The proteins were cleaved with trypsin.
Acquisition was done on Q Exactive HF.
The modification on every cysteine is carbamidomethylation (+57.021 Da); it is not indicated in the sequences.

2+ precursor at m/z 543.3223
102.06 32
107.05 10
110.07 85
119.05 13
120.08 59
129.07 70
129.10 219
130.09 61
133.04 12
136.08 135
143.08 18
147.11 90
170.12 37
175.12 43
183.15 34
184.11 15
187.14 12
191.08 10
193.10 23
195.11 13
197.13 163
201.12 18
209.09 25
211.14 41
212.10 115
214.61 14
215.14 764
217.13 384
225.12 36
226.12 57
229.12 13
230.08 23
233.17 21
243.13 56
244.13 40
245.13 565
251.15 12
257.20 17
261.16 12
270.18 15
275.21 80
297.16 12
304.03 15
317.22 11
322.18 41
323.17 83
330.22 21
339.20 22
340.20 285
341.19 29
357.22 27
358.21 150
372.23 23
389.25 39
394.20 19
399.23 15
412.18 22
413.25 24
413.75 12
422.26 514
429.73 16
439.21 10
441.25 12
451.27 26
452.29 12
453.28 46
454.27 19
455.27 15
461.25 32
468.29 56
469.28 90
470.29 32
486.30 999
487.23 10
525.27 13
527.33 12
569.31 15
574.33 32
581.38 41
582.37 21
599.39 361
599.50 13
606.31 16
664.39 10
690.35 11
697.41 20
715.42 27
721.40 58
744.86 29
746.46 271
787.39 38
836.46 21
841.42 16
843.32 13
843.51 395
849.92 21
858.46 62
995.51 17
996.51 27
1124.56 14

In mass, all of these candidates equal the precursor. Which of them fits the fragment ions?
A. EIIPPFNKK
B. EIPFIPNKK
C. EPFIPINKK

B

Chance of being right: 99%
Assigned peaks: a1 102.06, immonium F 120.08, y1-H2O 129.10, y1-NH3 130.09, y1 147.11, int. IP-CO 183.15, int. PN-CO 184.11, int. IP 211.14, int. PN 212.10, a2 215.14, int. PF-CO 217.13, b2-H2O 225.12, int. FI-CO 233.17, b2 243.13, int. PF 245.13, y2-H2O 257.20, int. FI 261.16, y2 275.21, b3-H2O 322.18, int. PNK 340.20, int. IPF 358.21, y3-NH3 372.23, y3 389.25, y7-NH3 2+ 413.75, y7 2+ 422.26, int. IPNK 453.28, int. PFIP 455.27, y4-H2O 468.29, y4-NH3 469.28, y4 486.30, int. PFIPN 569.31, y5 599.39, int. PFIPNK 697.41, y6 746.46, y7 843.51